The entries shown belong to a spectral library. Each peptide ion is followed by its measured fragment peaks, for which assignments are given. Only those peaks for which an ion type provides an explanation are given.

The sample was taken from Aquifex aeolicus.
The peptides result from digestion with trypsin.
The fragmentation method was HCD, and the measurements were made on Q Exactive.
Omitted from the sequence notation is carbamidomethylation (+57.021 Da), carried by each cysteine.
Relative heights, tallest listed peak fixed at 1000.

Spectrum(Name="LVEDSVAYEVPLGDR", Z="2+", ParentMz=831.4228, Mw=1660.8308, peak_mz=[169.134,175.119,185.165,197.129,213.160,229.118,245.076,268.166,310.213,314.098,332.109,342.204,344.145,347.168,431.177,457.230,526.252,540.280,544.261,557.304,625.321,643.331,656.373,785.415,948.478,1019.516,1118.584,1205.612,1320.645,1449.687], rel_int=[52,165,444,49,285,47,33,107,52,121,65,88,66,44,41,73,112,74,86,611,60,46,333,343,712,1000,213,179,149,277], annotation=["int. VP-CO","y1","a2","int. VP","b2","int. VE","int. ED","int. PLG","int. VPL","int. EDS-H2O","int. EDS","b3","int. VED","y3","int. VEDS","b4","b5-H2O","y5-NH3","b5","y5","b6-H2O","b6","y6","y7","y8","y9","y10","y11","y12","y13"])
Chance of being right: 0.99